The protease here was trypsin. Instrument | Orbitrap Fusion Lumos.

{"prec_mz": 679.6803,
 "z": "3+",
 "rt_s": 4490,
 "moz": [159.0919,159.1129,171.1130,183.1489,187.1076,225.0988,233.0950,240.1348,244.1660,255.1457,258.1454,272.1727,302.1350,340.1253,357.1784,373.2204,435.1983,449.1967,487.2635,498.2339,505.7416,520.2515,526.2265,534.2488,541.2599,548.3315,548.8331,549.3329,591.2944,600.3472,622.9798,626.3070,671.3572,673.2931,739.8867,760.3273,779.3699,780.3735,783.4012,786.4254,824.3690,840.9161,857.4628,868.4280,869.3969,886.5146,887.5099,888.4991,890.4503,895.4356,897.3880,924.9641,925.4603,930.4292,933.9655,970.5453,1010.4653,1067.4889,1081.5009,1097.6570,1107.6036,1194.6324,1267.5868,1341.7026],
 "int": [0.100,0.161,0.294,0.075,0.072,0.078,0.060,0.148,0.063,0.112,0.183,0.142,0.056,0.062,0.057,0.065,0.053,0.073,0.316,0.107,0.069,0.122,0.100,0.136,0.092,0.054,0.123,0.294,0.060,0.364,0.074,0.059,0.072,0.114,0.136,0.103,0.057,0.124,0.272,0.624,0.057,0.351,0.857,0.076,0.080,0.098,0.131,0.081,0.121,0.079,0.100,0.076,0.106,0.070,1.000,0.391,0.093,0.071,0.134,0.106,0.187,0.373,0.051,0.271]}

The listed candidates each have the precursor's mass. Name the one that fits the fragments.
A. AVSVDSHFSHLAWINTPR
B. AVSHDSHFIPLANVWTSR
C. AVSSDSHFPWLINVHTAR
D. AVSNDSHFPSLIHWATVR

Option A.

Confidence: 0.99
Peak identities: y(16)²⁺ = 933.9655 | y(7) = 857.4628 | y(6) = 786.4254 | y(8) = 970.5453 | y(10) = 1194.6324 | y(5) = 600.3472 | y(14)²⁺ = 840.9161 | y(4) = 487.2635 | b(2) = 171.1130 | y(13)²⁺ = 783.4012 | y(11) = 1341.7026 | y(9) = 1107.6036 | b(3) = 258.1454 | internal VS-CO = 159.1129 | b(3)-H2O = 240.1348 | y(2) = 272.1727 | b(10)²⁺ = 534.2488 | y(12)²⁺ = 739.8867 | y(15)²⁺ = 890.4503 | y(2)-NH3 = 255.1457 | y(16)-NH3²⁺ = 925.4603 | imm. W = 159.0919 | b(6)-H2O = 541.2599 | internal SH = 225.0988 | y(16)-H2O²⁺ = 924.9641 | y(16)³⁺ = 622.9798 | y(11)²⁺ = 671.3572 | internal VS = 187.1076 | b(10) = 1067.4889 | b(9) = 930.4292 | y(3) = 373.2204 | internal DSH = 340.1253 | b(12)²⁺ = 626.3070 | internal SVD = 302.1350